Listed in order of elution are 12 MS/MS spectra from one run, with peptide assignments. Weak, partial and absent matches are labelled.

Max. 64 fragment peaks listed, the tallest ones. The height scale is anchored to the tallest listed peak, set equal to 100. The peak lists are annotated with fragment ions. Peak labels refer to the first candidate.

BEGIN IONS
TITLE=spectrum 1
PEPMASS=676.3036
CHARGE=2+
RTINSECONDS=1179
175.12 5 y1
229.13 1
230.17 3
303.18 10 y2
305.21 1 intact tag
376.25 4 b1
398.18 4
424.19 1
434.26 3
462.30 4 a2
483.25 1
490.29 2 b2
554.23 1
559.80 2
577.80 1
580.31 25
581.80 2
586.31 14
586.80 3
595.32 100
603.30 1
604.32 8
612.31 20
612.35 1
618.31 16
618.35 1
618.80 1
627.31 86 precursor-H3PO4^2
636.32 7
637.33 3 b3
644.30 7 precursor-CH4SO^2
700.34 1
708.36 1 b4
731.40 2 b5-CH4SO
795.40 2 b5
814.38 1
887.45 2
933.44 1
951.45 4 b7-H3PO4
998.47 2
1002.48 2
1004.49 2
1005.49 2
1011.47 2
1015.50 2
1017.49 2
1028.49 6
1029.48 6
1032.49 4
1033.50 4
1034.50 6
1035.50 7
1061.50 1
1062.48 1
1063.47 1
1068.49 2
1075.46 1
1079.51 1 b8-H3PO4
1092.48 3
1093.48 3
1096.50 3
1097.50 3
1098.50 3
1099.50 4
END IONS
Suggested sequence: [TMTpro]-ANM[Oxidation]ASSS[Phospho]QR - 60% / [TMTpro]-ANM[Oxidation]ASS[Phospho]SQR - 35%
Positional isomers that this scan does not fully resolve.
Taxon: Homo sapiens

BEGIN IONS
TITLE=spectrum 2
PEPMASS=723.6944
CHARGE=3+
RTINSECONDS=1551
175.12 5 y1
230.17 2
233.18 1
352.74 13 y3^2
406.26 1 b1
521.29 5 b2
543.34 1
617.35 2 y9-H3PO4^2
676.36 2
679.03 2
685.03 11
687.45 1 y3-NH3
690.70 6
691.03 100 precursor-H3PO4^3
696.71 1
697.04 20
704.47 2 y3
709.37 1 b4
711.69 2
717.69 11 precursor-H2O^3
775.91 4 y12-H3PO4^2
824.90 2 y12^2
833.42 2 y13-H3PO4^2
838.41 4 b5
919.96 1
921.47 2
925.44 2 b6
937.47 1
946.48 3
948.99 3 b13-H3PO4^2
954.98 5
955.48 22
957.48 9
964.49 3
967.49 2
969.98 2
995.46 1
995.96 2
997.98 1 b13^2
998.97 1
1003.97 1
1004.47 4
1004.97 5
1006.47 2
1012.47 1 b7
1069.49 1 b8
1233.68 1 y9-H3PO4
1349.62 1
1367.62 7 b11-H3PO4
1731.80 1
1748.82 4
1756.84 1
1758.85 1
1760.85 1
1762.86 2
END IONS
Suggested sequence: [TMTpro]-TDSTESSGTQS[Phospho]PK[TMTpro]R - 90% / [TMTpro]-TDSTESSGT[Phospho]QSPK[TMTpro]R - 10%
Positional isomers that this scan does not fully resolve.
Modified residues: a TMTpro tag on the N-terminus, phosphorylation on S11 and a TMTpro tag on K13; Elemental formula: C73[13C]14H148N21[15N]4O36P; Mass error: +0.3 ppm; Explained intensity: 58%; Taxon: Homo sapiens

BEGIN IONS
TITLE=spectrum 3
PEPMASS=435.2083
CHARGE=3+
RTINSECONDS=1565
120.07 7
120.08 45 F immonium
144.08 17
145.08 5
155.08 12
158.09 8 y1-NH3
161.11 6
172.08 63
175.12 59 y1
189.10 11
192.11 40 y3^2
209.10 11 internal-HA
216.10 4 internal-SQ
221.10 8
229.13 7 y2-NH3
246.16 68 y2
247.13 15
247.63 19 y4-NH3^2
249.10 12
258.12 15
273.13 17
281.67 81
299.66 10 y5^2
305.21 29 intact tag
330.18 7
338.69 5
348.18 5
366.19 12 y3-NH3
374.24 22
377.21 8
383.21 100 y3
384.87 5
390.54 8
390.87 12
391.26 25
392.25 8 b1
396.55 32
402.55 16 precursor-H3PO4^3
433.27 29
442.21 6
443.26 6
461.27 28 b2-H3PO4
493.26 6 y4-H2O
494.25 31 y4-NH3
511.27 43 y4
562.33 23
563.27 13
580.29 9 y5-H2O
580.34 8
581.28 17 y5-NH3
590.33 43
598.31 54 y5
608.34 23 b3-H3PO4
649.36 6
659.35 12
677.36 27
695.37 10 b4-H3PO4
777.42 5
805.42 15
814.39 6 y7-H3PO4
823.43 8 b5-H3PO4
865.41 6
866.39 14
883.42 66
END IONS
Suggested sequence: [TMTpro]-SS[Phospho]FSQHAR - 90% / [TMTpro]-S[Phospho]SFSQHAR - 10%
Positional isomers that this scan does not fully resolve.
Modified residues: a TMTpro tag on the N-terminus and phosphorylation on S2; Elemental formula: C46[13C]7H84N15[15N]2O19P; Mass error: -0.9 ppm; Explained intensity: 50%; Taxon: Homo sapiens

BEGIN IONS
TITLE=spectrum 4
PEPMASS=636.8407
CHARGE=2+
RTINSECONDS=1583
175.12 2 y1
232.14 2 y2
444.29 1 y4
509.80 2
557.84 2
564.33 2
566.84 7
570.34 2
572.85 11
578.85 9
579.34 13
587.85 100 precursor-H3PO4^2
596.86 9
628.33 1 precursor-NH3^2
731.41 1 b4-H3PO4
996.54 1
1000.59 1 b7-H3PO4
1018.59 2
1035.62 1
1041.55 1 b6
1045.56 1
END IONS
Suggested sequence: [TMTpro]-RNSS[Phospho]IVGR - 55% / [TMTpro]-RNS[Phospho]SIVGR - 35%
Positional isomers that this scan does not fully resolve.
Taxon: Homo sapiens

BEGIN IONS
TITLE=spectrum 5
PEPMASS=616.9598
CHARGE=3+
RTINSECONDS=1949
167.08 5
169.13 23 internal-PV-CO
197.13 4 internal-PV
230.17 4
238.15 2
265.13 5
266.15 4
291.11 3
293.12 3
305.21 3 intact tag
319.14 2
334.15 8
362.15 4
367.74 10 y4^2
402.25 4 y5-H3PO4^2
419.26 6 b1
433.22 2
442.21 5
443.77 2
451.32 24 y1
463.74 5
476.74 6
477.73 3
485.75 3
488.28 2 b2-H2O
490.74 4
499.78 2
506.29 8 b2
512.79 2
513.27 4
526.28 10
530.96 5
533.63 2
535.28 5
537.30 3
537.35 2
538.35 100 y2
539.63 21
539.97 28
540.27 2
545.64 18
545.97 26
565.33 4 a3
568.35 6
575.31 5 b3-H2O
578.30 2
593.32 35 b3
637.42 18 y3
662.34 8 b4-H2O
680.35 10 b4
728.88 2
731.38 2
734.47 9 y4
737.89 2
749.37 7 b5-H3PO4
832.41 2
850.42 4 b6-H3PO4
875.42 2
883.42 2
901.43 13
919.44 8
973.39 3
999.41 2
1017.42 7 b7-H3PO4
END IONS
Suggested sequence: [TMTpro]-NSSSS[Phospho]TS[Phospho]PVSK[TMTpro] - 70% / [TMTpro]-NSSSST[Phospho]S[Phospho]PVSK[TMTpro] - 20%
Positional isomers that this scan does not fully resolve.
Taxon: Homo sapiens

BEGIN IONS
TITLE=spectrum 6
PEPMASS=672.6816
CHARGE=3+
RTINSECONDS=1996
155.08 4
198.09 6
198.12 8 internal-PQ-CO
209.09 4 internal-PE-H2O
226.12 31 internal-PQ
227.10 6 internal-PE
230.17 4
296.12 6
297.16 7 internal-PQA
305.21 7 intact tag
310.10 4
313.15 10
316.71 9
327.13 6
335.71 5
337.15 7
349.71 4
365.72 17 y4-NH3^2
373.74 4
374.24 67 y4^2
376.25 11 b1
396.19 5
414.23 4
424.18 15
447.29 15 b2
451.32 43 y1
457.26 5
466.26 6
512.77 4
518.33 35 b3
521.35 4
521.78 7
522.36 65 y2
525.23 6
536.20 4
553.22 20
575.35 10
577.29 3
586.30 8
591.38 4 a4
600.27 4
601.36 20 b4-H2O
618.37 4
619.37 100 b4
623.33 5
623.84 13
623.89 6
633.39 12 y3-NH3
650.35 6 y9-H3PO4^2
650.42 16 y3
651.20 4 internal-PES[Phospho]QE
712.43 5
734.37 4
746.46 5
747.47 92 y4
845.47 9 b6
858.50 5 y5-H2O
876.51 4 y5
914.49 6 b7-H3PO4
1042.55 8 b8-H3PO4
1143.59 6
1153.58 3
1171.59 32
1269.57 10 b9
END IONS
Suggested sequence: [TMTpro]-AAATPES[Phospho]QEPQAK[TMTpro] - 95%
Modified residues: a TMTpro tag on the N-terminus, phosphorylation on S7 and a TMTpro tag on K13; Elemental formula: C71[13C]14H141N18[15N]4O31P; Mass error: +0.4 ppm; Explained intensity: 71%; Taxon: Homo sapiens

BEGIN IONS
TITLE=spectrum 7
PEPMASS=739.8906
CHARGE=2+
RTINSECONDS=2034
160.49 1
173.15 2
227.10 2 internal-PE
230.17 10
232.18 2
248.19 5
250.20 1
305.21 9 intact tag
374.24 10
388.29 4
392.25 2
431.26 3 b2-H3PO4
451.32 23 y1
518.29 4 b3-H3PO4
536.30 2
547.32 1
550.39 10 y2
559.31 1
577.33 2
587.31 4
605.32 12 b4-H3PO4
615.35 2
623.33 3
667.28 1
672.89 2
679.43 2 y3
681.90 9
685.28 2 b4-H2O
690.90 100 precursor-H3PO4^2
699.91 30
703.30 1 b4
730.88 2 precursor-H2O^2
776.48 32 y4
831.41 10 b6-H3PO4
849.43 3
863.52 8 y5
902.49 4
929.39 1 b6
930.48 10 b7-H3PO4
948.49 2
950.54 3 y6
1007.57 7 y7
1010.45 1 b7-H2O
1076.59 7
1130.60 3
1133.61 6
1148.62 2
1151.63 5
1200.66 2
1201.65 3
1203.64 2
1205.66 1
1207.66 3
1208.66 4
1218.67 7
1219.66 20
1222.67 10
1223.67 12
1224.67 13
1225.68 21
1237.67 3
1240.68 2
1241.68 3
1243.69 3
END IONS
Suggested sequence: [TMTpro]-S[Phospho]GSSPEVK[TMTpro] - 95%
Modified residues: a TMTpro tag on the N-terminus, phosphorylation on S1 and a TMTpro tag on K8; Elemental formula: C48[13C]14H106N11[15N]4O23P; Mass error: -0.6 ppm; Explained intensity: 51%; Taxon: Homo sapiens

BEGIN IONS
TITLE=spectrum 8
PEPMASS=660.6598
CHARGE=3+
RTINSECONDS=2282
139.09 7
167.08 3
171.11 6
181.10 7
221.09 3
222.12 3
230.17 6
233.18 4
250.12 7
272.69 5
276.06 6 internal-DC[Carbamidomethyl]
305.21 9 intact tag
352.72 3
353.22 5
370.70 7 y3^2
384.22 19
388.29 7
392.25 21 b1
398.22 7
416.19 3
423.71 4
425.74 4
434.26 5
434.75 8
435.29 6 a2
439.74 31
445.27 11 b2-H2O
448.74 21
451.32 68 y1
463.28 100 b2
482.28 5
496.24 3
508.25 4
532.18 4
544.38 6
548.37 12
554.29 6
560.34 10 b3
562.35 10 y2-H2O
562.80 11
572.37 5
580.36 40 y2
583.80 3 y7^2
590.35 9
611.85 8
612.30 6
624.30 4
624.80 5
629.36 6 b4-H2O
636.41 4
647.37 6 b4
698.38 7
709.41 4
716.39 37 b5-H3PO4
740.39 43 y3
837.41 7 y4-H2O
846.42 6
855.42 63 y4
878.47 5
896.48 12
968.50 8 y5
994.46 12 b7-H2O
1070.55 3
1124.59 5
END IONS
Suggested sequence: [TMTpro]-SAPSS[Phospho]PTLDC[Carbamidomethyl]EK[TMTpro] - 95%
Modified residues: a TMTpro tag on the N-terminus, phosphorylation on S5, carbamidomethylation on C10 and a TMTpro tag on K12; Elemental formula: C68[13C]14H137N16[15N]4O31PS; Mass error: +0.4 ppm; Explained intensity: 61%; Taxon: Homo sapiens

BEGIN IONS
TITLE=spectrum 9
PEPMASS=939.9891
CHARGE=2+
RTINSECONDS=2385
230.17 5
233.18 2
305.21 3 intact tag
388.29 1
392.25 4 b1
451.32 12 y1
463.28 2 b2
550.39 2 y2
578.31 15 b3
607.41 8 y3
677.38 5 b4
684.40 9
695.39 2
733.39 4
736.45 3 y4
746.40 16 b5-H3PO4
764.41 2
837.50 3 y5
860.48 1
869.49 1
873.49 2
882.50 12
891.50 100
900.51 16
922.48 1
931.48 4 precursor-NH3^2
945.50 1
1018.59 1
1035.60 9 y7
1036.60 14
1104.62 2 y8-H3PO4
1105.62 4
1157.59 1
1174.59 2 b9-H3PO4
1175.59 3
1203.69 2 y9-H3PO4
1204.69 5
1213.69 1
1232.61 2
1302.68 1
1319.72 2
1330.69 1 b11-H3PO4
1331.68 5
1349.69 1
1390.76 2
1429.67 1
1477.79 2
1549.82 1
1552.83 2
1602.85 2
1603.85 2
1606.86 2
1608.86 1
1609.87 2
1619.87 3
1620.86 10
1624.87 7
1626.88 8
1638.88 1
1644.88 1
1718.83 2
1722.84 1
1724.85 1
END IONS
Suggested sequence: [TMTpro]-SADVS[Phospho]PTTEGVK[TMTpro] - 98%
Modified residues: a TMTpro tag on the N-terminus, phosphorylation on S5 and a TMTpro tag on K12; Elemental formula: C65[13C]14H134N15[15N]4O30P; Mass error: +0.2 ppm; Explained intensity: 27%; Taxon: Homo sapiens

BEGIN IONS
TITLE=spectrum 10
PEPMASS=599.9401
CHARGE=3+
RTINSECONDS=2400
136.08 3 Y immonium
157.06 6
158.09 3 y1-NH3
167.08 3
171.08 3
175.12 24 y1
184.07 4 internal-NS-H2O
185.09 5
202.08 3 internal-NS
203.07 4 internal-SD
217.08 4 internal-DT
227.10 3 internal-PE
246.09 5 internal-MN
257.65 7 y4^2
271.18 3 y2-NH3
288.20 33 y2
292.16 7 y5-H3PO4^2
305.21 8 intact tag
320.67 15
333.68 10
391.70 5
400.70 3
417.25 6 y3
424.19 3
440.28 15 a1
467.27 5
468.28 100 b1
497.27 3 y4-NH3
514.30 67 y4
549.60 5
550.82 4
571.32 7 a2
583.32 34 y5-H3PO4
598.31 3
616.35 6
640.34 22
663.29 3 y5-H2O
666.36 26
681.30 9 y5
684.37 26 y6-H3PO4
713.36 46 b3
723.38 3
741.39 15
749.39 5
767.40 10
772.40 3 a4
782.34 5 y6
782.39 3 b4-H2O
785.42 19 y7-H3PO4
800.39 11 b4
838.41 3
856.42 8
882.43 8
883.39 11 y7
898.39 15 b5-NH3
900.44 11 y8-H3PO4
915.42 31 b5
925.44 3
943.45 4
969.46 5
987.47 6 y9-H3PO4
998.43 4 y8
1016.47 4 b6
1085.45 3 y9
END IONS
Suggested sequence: [TMTpro]-YMNSDTTS[Phospho]PELR - 99%
Modified residues: a TMTpro tag on the N-terminus and phosphorylation on S8; Elemental formula: C66[13C]7H118N17[15N]2O29PS; Mass error: +0.4 ppm; Explained intensity: 75%; Taxon: Homo sapiens

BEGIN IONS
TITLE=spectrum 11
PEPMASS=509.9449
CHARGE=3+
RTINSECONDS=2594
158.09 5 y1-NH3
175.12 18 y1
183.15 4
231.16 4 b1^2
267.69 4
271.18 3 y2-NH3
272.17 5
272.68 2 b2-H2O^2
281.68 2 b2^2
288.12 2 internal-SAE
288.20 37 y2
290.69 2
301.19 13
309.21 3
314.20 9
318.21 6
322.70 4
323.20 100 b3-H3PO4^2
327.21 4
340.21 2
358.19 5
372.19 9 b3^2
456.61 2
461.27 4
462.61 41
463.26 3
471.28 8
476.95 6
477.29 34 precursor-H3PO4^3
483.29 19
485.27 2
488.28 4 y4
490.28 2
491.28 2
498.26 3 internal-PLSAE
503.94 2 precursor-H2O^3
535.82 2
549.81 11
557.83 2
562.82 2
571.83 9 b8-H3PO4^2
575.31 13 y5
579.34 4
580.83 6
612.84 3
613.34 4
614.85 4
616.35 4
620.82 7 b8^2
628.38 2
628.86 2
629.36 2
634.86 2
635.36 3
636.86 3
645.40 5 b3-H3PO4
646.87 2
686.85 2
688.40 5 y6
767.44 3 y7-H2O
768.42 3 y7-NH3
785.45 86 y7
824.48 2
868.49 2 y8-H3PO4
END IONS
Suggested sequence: [TMTpro]-RTT[Phospho]PLSAEIR - 90% / [TMTpro]-RT[Phospho]TPLSAEIR - 10%
Positional isomers that this scan does not fully resolve.
Modified residues: a TMTpro tag on the N-terminus and phosphorylation on T3; Elemental formula: C56[13C]7H112N17[15N]2O22P; Mass error: -0.9 ppm; Explained intensity: 63%; Taxon: Homo sapiens

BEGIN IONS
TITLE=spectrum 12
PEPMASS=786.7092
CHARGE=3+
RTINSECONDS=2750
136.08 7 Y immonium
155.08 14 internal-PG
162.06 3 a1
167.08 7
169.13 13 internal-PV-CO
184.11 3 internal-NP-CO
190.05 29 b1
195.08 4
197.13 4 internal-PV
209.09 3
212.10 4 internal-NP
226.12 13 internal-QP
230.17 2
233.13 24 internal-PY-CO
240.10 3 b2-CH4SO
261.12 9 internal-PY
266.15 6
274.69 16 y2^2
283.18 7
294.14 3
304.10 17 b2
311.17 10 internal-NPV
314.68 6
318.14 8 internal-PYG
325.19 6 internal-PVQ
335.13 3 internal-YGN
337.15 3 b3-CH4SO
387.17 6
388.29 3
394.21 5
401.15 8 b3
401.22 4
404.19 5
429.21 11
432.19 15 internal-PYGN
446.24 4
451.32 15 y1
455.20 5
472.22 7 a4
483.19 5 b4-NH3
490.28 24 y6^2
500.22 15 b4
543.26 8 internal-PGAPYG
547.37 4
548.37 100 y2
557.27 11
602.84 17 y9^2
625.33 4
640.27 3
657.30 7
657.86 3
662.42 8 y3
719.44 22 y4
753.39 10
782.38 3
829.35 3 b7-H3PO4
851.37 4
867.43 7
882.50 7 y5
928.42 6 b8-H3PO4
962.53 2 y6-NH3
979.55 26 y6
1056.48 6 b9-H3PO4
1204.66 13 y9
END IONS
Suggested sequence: [Acetyl]-M[Oxidation]NPVYS[Phospho]PVQPGAPYGNPK[TMTpro] - 99%
Modified residues: acetylation on the N-terminus, oxidation on M1, phosphorylation on S6 and a TMTpro tag on K18; Elemental formula: C97[13C]7H158N23[15N]2O33PS; Mass error: -1.3 ppm; Explained intensity: 78%; Taxon: Homo sapiens

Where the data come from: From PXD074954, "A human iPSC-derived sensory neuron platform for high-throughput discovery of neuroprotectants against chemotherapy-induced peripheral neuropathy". Sample species: Homo sapiens. The sample: run type: fraction series; extract: Fe-NTA phosphopeptide enrichment; fraction: 23. For digestion, trypsin was used. Measured on Orbitrap Ascend (HCD).